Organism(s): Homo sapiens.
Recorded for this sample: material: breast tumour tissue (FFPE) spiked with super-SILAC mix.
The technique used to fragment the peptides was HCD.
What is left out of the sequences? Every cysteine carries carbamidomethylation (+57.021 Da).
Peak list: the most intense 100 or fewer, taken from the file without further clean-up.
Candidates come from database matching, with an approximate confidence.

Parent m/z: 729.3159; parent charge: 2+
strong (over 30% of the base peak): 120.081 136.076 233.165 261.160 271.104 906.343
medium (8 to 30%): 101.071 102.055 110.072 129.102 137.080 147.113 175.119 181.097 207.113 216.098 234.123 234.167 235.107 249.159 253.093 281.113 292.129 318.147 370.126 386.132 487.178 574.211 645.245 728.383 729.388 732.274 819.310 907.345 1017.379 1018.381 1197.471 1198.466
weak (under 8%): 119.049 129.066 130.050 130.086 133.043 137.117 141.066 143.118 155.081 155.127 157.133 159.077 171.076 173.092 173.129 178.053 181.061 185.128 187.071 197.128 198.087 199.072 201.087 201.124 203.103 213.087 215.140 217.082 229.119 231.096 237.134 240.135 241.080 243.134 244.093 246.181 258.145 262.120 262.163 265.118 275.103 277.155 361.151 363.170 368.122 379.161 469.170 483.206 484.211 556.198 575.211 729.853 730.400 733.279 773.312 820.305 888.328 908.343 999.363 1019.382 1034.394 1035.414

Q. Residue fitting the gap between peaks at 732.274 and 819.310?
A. The spacing of 87.036 matches serine (S), whose residue mass is 87.032.

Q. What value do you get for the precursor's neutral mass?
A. Subtract 1.00728 from the m/z and multiply the result by 2: 1456.617 Da.

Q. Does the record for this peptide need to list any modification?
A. No, none.

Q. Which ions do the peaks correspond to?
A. 271.104: y2 | 386.132: y3 | 487.178: y4 | 574.211: y5 | 645.245: y6 | 732.274: y7 | 819.310: y8 | 906.343: y9 | 1034.394: y10 | 1197.471: y11 | 261.160: b2 | 253.093: y2-H2O | 368.122: y3-H2O | 469.170: y4-H2O | 556.198: y5-H2O | 888.328: y9-H2O | 1017.379: y10-NH3 | 233.165: a2 | 141.066: internal SA-H2O | 159.077: internal SA | 198.087: internal QS-H2O | 199.072: internal TD-H2O | 216.098: internal QS | 217.082: internal TD | 249.159: internal LY-CO | 277.155: internal LY | 292.129: internal YQ | 361.151: internal YQS-H2O | 379.161: internal YQS | 101.071: imm Q | 110.072: imm H | 120.081: imm F | 136.076: imm Y | 137.080: imm Y isotope | 234.167: a2 isotope | 262.163: b2 isotope | 575.211: y5 isotope | 733.279: y7 isotope | 907.345: y9 isotope | 908.343: y9 2nd isotope | 1018.381: y10-NH3 isotope | 1019.382: y10-NH3 2nd isotope | 1198.466: y11 isotope

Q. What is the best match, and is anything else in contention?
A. FLYQSSSASTDHD (prob. 0.99)

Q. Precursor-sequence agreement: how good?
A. From the calculated m/z, 729.3126, an error of +4.5 ppm follows.

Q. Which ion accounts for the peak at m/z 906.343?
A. m/z 906.343 is due to y9, that is, the last 9 residues (SSSASTDHD), charge 1+.

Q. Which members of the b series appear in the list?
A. b2.

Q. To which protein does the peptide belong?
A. NEDD4-like E3 ubiquitin-protein ligase WWP2 (WWP2, O00308), residues 390 to 402.